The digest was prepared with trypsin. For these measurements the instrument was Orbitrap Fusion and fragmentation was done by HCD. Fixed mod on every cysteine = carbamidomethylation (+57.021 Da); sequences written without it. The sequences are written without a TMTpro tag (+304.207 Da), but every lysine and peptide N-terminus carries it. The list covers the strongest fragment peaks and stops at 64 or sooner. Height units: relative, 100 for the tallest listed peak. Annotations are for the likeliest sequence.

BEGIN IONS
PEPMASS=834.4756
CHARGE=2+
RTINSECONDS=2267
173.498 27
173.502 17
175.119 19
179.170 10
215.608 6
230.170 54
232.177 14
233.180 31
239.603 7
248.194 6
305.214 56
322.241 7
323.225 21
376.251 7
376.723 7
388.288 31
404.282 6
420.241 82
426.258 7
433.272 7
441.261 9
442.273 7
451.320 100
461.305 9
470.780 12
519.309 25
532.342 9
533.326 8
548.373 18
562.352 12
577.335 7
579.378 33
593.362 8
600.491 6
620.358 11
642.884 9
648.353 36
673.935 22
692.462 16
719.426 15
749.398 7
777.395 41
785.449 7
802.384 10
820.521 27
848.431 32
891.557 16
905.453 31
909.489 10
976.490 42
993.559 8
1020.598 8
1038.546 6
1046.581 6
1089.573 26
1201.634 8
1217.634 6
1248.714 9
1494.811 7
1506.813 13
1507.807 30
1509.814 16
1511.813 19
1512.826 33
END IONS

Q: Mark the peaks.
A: 451.32 = y1 +K; 579.38 = y2 +Q; 692.46 = y3 +L; 820.52 = y5 +GA; 891.56 = y6 +A; 1020.60 = y7 +E; 1248.71 = y9 +VE; 420.24 = b1 +D; 519.31 = b2 +V; 648.35 = b3 +E; 777.40 = b4 +E; 848.43 = b5 +A; 905.45 = b6 +G; 976.49 = b7 +A; 1089.57 = b8 +L; 1217.63 = b9 +Q; 562.35 = y2-17; 620.36 = a3; 749.40 = a4; 305.21 = whole tag

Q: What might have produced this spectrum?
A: DVEEAGALQK (secure, 99%)

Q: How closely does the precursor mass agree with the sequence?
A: -1.2 ppm, based on a calculated m/z of 834.4766.

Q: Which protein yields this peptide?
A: Rab proteins geranylgeranyltransferase component A 1 (Chm, P37727), residues 111 to 120.